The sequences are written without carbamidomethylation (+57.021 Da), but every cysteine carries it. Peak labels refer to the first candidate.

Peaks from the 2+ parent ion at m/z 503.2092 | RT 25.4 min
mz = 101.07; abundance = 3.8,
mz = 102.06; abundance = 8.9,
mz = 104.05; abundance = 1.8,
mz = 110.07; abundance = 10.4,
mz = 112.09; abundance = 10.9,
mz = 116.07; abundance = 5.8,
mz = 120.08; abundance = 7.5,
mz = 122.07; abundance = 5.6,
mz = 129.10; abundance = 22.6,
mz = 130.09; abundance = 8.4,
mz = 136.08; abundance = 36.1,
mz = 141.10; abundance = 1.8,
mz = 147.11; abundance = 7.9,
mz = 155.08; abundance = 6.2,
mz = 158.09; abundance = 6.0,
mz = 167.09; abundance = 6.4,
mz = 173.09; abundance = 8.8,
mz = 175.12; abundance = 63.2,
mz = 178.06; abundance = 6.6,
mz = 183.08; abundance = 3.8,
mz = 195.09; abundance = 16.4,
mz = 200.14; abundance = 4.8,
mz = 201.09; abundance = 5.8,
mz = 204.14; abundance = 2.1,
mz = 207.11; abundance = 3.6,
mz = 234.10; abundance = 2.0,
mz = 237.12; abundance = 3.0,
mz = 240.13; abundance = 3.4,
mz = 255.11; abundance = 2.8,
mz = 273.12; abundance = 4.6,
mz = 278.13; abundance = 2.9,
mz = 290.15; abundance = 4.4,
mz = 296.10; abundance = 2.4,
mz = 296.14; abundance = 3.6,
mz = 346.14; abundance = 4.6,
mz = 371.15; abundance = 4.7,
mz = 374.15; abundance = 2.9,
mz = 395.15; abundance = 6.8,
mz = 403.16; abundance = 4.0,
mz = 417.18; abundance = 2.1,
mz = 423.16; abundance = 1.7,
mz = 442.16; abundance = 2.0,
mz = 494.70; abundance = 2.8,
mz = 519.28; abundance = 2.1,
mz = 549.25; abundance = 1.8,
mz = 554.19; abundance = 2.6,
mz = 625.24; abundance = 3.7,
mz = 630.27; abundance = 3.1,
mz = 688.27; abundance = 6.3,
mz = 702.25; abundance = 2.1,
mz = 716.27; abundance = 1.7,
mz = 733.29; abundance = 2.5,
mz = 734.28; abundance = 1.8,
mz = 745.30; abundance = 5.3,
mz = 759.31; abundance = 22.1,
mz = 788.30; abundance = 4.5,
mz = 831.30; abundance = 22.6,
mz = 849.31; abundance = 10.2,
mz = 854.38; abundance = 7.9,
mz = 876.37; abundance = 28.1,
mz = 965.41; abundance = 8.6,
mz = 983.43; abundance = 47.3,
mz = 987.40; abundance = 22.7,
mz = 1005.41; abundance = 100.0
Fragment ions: no assignments
Peptide candidates: unidentified

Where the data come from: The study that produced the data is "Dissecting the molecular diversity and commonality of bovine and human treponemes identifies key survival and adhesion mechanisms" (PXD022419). Conditions of this sample: material: cell pellet. Digest: trypsin. Tandem mass spectra were obtained on Q Exactive.